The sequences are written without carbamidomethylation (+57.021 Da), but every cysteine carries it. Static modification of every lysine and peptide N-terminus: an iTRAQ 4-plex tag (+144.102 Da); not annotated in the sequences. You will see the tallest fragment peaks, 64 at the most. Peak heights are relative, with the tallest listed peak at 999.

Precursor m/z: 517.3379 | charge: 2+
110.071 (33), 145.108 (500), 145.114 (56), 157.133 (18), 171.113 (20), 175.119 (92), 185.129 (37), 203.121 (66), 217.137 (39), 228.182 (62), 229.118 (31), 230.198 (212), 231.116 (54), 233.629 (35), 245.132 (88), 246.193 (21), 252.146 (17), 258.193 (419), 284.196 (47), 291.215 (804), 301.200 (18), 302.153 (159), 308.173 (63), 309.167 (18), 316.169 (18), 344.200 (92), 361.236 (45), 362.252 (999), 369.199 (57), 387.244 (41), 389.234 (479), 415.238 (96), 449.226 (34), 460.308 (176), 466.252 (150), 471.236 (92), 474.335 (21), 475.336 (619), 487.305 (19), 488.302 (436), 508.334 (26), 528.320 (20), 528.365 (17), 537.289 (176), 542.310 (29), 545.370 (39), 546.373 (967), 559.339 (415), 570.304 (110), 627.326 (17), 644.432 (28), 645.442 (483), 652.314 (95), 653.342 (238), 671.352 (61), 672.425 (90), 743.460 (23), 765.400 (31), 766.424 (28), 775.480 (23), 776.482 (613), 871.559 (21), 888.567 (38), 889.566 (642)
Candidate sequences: {"LMVALAK": "99%"}
PTMs: only the fixed ones
Monoisotopic mass: 1032.6609 Da
Bond coverage: 6 of 6
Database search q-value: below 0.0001
From protein: Annexin A2 (Anxa2, P07356)
Organism: Mus musculus
Precursor neutral mass: 1032.661 Da
Order not shown by the fragments: none
Fragment annotation: 291.215 (y1); 362.252 (y2); 475.336 (y3); 546.373 (y4); 645.442 (y5); 776.482 (y6); 258.193 (b1); 389.234 (b2); 488.302 (b3); 559.339 (b4); 672.425 (b5); 743.460 (b6); 528.365 (y4-18); 230.198 (a1); 361.236 (a2); 460.308 (a3); 644.432 (a5); 508.334 (p-18^2+); 157.133 (int. AL-28); 171.113 (int. VA); 185.129 (int. AL); 203.121 (int. MV-28); 231.116 (int. MV); 284.196 (int. VAL); 302.153 (int. MVA); 415.238 (int. MVAL); 145.108 (cleaved tag)

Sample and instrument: The sample originates from Mus musculus. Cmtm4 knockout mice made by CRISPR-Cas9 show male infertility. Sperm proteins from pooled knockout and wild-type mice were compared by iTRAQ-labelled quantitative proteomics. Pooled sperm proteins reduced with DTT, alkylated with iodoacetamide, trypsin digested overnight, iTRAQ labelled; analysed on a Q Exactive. Recorded for this sample: material: sperm; itraq mix: Cmtm4 knockout and wild type. Peptides were generated by digestion with trypsin. Run on Q Exactive.